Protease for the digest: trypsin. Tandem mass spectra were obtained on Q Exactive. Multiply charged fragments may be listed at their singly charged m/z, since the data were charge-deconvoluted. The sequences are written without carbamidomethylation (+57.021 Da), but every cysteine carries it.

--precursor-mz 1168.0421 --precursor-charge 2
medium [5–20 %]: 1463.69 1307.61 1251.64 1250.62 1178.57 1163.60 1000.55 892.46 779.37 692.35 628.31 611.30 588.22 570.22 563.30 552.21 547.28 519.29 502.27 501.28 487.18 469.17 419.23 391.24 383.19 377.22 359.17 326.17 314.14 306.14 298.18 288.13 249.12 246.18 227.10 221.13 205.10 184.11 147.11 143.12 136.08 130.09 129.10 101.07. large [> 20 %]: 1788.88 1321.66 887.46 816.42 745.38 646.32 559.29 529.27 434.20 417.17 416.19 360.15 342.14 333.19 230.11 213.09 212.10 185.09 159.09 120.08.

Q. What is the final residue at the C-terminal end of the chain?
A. Lysine, i.e. K.

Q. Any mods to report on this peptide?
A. No.

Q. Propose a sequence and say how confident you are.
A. SDGSGTTFNFASYLAAVSPEWK
Est. probability: 99%

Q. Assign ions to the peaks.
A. y5 646.32 | y4 559.29 | y2 333.19 | immonium F 120.08 | y7 816.42 | internal-SP 185.09 | y8 887.46 | immonium W 159.09 | y12 1321.66 | y6 745.38 | y1 147.11 | internal-PE 227.10 | internal-FAS 306.14 | b6-H2O 487.18 | y1-H2O 129.10 | internal-TF-CO 221.13 | y1-NH3 130.09 | internal-TF 249.12 | y9 1000.55 | y10 1163.60 | y5-H2O 628.31 | immonium Y 136.08 | y11 1250.62 | b7-H2O 588.22 | internal-FAS-H2O 288.13 | internal-YLAA 419.23

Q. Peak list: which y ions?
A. y1, y2, y4, y5, y6, y7, y8, y9, y10, y11 and y12.

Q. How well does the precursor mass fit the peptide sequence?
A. Theoretical m/z = 1168.0475, thus error = -4.6 ppm.

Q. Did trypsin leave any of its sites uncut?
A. Zero.

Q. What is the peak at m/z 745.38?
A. Assignment for m/z 745.38: y6, i.e. the last 6 residues (VSPEWK), charge 1+.